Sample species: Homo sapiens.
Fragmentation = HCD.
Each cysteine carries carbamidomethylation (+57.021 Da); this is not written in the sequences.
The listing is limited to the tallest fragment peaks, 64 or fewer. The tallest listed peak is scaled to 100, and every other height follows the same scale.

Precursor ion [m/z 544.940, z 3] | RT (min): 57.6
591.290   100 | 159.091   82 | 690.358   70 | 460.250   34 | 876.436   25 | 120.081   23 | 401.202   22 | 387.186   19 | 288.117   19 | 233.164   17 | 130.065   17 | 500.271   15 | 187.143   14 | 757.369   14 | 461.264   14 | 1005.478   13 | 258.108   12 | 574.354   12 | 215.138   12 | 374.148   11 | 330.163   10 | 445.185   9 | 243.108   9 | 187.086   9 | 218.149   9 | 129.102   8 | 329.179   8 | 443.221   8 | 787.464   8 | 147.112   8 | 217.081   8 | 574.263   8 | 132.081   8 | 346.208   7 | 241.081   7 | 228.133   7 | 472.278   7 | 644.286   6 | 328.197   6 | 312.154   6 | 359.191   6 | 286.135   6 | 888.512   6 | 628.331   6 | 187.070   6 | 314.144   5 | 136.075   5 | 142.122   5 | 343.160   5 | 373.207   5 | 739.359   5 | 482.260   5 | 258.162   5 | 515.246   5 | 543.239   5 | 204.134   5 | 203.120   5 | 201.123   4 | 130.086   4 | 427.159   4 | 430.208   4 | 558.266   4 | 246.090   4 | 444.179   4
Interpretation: ITDAVQEWVMNQAK (0.99)
Bond coverage: 12 of 13
Measured neutral mass: 1631.798 Da
What each peak is:
591.290   100 [y(5)] | 159.091   82 [immonium W] | 690.358   70 [y(6)] | 460.250   34 [y(4)] | 876.436   25 [y(7)] | 120.081   23 [?] | 401.202   22 [b(4)] | 387.186   19 [internal TDAV] | 288.117   19 [internal TDA] | 233.164   17 [?] | 130.065   17 [?] | 500.271   15 [b(5)] | 187.143   14 [a(2)] | 757.369   14 [b(7)] | 461.264   14 [?] | 1005.478   13 [y(8)] | 258.108   12 [internal QE] | 574.354   12 [?] | 215.138   12 [b(2)] | 374.148   11 [internal MNQ] | 330.163   10 [b(3)] | 445.185   9 [internal MNQA] | 243.108   9 [internal NQ] | 187.086   9 [?] | 218.149   9 [y(2)] | 129.102   8 [y(1)-H2O] | 329.179   8 [y(3)-NH3] | 443.221   8 [y(4)-NH3] | 787.464   8 [?] | 147.112   8 [y(1)] | 217.081   8 [internal TD] | 574.263   8 [y(5)-NH3] | 132.081   8 [?] | 346.208   7 [y(3)] | 241.081   7 [?] | 228.133   7 [internal VQ] | 472.278   7 [a(5)] | 644.286   6 [?] | 328.197   6 [y(3)-H2O] | 312.154   6 [b(3)-H2O] | 359.191   6 [?] | 286.135   6 [?] | 888.512   6 [?] | 628.331   6 [b(6)] | 187.070   6 [internal DA] | 314.144   5 [internal NQA] | 136.075   5 [?] | 142.122   5 [?] | 343.160   5 [?] | 373.207   5 [a(4)] | 739.359   5 [b(7)-H2O] | 482.260   5 [b(5)-H2O] | 258.162   5 [?] | 515.246   5 [?] | 543.239   5 [?] | 204.134   5 [?] | 203.120   5 [?] | 201.123   4 [y(2)-NH3] | 130.086   4 [y(1)-NH3] | 427.159   4 [?] | 430.208   4 [y(7)-NH3(2+)] | 558.266   4 [y(9)-H2O(2+)] | 246.090   4 [internal MN] | 444.179   4 [?]